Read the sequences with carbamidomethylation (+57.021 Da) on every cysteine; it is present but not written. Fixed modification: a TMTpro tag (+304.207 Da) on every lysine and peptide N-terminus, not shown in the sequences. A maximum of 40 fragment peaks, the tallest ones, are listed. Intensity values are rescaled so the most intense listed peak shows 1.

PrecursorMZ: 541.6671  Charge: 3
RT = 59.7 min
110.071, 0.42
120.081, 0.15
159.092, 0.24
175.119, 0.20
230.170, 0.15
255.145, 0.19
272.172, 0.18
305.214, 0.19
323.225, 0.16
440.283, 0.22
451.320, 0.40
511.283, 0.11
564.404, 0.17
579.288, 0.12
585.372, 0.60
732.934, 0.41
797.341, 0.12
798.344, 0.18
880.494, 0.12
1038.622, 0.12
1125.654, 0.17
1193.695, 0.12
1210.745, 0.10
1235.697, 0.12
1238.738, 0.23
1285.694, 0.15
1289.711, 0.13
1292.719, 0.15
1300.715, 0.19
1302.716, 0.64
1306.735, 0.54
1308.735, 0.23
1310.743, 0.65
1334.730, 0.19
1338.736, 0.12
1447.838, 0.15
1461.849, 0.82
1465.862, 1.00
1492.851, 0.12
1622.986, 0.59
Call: WKDSLIPR
Assignment confidence: 99%
Runners-up: none close
Calculated monoisotopic mass: 1621.9801 Da
Protein match: Serine protease inhibitor A3L (Serpina3l, P05544)
Order taken from the database: W1-D3
Fragment annotation:
* 585.372 = y5
* 1622.986 = parent
* 159.092 = immonium W
* 1238.738 = b5
* 175.119 = y1
* 255.145 = y2-17
* 305.214 = cleaved tag
* 272.172 = y2
* 1125.654 = b4
* 1038.622 = b3
* 1210.745 = a5

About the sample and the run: The sample derives from Rattus norvegicus. Experimental condition: material: hippocampus; time: aged (70 weeks old at start); tmt mix: ethanol gavage and water gavage rats; fraction: 19. The digesting enzyme was trypsin. Spectra from Q Exactive HF.